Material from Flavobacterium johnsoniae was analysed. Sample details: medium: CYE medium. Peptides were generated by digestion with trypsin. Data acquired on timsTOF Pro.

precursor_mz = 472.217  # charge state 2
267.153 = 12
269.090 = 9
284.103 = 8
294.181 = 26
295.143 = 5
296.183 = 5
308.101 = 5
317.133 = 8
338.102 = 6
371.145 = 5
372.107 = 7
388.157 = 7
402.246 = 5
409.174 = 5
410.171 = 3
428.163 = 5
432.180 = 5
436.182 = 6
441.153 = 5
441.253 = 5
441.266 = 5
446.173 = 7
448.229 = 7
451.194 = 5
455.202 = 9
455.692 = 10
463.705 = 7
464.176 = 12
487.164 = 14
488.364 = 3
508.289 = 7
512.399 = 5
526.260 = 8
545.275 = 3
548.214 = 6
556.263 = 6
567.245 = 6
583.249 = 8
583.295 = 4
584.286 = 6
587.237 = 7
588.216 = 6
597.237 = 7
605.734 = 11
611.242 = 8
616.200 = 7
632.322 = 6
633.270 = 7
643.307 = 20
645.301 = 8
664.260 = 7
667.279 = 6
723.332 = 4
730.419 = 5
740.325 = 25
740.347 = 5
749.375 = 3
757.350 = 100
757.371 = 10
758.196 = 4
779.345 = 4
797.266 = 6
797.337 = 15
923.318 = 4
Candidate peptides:
1. WNSDFFK [0.99]
Mods: none; Molecular formula: C46H58N10O12; Calculated monoisotopic mass: 942.4236 Da; Share of listed intensity explained: 41%; Bond coverage: 6 of 6; Protein: tRNA (guanine-N(7)-)-methyltransferase (trmB, A0A1M5GXB0); Location: 38-44; Neutral mass: 942.419 Da; Order taken from the database: none
Marked peaks:
- y6, 757.350
- y2, 294.181
- y6-NH3, 740.325
- y5, 643.307
- b6, 797.337
- int. NSDF, 464.176
- b2-NH3, 284.103
- b3, 388.157
- parent-NH3++, 463.705
- y3, 441.253
- int. DFF, 410.171